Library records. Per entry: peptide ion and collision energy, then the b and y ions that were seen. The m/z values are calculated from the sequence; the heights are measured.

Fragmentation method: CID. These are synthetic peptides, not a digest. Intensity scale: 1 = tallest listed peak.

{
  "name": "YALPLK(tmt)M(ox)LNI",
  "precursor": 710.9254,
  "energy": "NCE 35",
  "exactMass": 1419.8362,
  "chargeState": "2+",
  "mz": [235.11,348.19,445.24,488.81,506.26,531.81,537.33,558.33,593.88,863.52,915.59,1073.66],
  "relInt": [0.020,0.020,0.010,0.010,0.040,0.020,1.000,0.020,0.410,0.030,0.030,0.070],
  "label": ["b2","b3","b4","y6++","y4","b7++","y7++","b5","y8++","y5","b6","y7"]
}

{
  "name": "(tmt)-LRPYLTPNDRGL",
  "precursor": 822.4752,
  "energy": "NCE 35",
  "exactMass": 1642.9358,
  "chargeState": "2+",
  "mz": [343.25,345.22,443.24,460.25,487.31,499.36,592.85,650.37,651.35,671.35,728.42,756.93,759.47,772.39,872.56,885.48,973.60,1048.54,1145.59,1184.70,1299.73,1301.70],
  "relInt": [0.120,0.600,0.020,0.020,0.020,0.260,0.080,0.640,0.080,0.160,0.660,0.260,0.040,0.100,0.120,0.060,0.200,0.020,0.820,0.080,1.000,0.060],
  "label": ["b1","y3","y8++","y4","b6++","b2","b8++","b9++","y11++","y6","b10++","b11++","b4","y7","b5","y8","b6","y9","y10","b8","b9","y11"]
}

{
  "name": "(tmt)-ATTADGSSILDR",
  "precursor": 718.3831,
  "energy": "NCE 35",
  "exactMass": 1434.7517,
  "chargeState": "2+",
  "mz": [290.15,301.21,374.20,402.26,403.23,503.30,516.31,574.34,603.35,689.37,690.38,746.39,747.40,833.42,862.43,920.45,933.46,1033.54,1034.51,1135.56,1146.62,1261.65],
  "relInt": [0.010,0.110,0.030,0.070,0.020,0.070,0.020,0.070,0.030,1.000,0.300,0.040,0.910,0.040,0.060,0.070,0.060,0.080,0.120,0.160,0.050,0.360],
  "label": ["y2","b1","y7++","b2","y3","b3","y4","b4","y5","b5","y6","b6","y7","b7","y8","b8","y9","b9","y10","y11","b10","b11"]
}

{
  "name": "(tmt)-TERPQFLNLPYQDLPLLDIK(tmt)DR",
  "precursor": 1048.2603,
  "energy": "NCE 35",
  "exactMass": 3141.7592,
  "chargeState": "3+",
  "mz": [380.75,460.26,494.77,551.32,599.87,608.34,616.36,647.40,656.41,664.88,713.41,760.49,777.96,794.94,841.47,858.97,859.49,875.51,908.01,916.48,964.56,973.02,988.60,1021.55,1078.09,1101.68,1134.63,1151.65,1192.15,1198.74,1215.67,1248.69,1264.21,1311.82,1328.75,1342.26,1406.78,1425.81,1426.85,1484.83,1554.91,1588.87,1716.93,1717.97,1815.02,1831.95,1945.04],
  "relInt": [0.140,0.020,0.020,0.020,0.110,0.140,0.030,0.080,0.510,0.120,0.080,0.140,0.020,0.080,0.060,0.110,0.060,0.090,0.170,0.820,0.100,0.250,0.100,0.150,0.050,0.040,0.040,0.020,0.140,0.410,0.060,0.030,0.100,0.220,0.180,0.040,0.020,0.020,0.080,1.000,0.020,0.020,0.010,0.040,0.100,0.250,0.070],
  "label": ["y4++","b2","b6++","b7++","y8++","b8++","b3","y3","y9++","b9++","b4","y4","y11++","b11++","b5","b12++","y12++","y5","y13++","b13++","y14++","b14++","y6","b15++","b16++","y7","b17++","y17++","b18++","y8","b8","b19++","y19++","y9","b9","y20++","y21++","b10","y10","b21++","y11","b11","b12","y12","y13","b13","b14"]
}

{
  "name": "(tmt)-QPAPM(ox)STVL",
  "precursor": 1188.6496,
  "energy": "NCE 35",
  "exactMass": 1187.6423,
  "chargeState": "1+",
  "mz": [358.23,455.28,526.32,566.29,623.37,663.34,734.38,770.41,831.43,857.44,958.49,1057.55],
  "relInt": [0.160,0.050,0.590,0.010,0.020,0.440,0.020,0.060,1.000,0.090,0.310,0.900],
  "label": ["b1","b2","b3","y5","b4","y6","y7","b5","y8","b6","b7","b8"]
}

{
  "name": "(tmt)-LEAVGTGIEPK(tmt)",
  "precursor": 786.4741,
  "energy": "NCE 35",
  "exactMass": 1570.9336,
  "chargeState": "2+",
  "mz": [343.25,376.28,472.30,473.33,515.31,543.33,602.37,615.35,642.40,699.42,715.46,772.48,800.47,857.49,873.52,930.55,970.58,1029.61,1099.62,1100.65,1229.69],
  "relInt": [0.080,0.090,0.340,1.000,0.050,0.360,0.140,0.010,0.420,0.150,0.050,0.220,0.120,0.130,0.100,0.450,0.190,0.160,0.690,0.350,0.090],
  "label": ["b1","y1","b2","y2","y8++","b3","y3","y10++","b4","b5","y4","y5","b6","b7","y6","y7","b8","y8","b9","y9","y10"]
}

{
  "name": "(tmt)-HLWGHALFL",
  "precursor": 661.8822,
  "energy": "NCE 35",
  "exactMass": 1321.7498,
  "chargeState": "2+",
  "mz": [279.17,329.19,367.23,430.74,466.26,480.31,522.80,596.33,600.35,666.39,723.41,843.45,860.47,931.51,1044.59],
  "relInt": [0.030,0.010,0.020,0.310,0.870,0.060,1.000,0.620,0.030,0.020,0.050,0.020,0.080,0.060,0.020],
  "label": ["y2","y6++","b1","b5++","b6++","b2","b7++","b8++","y5","b3","b4","y7","b5","b6","b7"]
}

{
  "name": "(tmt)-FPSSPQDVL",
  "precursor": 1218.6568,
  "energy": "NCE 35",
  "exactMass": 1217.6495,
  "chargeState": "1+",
  "mz": [377.24,561.32,571.31,648.36,658.34,842.43,873.47,988.49,1087.56],
  "relInt": [0.050,0.050,0.060,0.170,0.020,0.240,0.050,1.000,0.440],
  "label": ["b1","b3","y5","b4","y6","y8","b6","b7","b8"]
}